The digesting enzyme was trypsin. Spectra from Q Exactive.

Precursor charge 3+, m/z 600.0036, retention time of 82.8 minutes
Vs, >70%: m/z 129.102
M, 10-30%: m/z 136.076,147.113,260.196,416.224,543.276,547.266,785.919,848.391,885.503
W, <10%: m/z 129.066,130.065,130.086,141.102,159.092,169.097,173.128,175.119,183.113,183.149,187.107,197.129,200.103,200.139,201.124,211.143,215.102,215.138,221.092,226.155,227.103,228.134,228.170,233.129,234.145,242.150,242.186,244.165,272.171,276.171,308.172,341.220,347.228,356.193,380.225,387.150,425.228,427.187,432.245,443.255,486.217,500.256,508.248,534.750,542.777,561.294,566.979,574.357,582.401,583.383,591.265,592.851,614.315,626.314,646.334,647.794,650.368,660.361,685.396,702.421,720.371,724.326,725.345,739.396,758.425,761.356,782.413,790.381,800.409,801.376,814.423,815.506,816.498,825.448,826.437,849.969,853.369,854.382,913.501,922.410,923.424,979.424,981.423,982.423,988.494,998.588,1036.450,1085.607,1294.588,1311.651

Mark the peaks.
* 147.11 = y1 +K
* 260.20 = y2 +L
* 432.25 = y4 +GD
* 561.29 = y5 +E
* 660.36 = y6 +V
* 885.50 = y8 +PK
* 443.26 = y8²⁺
* 998.59 = y9 +L
* 1085.61 = y10 +S
* 592.85 = y11²⁺ +V
* 650.37 = y12²⁺ +D
* 785.92 = y15²⁺ +GDV
* 849.97 = y16²⁺ +K
* 566.98 = y16³⁺
* 228.17 = b2 +VK
* 614.32 = b6
* 800.41 = b8 +VS
* 913.50 = b9 +L
* 826.44 = b16²⁺
* 129.10 = y1-H2O
* 130.09 = y1-NH3
* 242.19 = y2-H2O
* 543.28 = y5-H2O
* 211.14 = b2-NH3
* 782.41 = b8-H2O
* 387.15 = internal GDVD
* 626.31 = internal PKVEGD

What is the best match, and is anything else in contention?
{"VKGDVDVSLPKVEGDLK": "very strong, 99%"}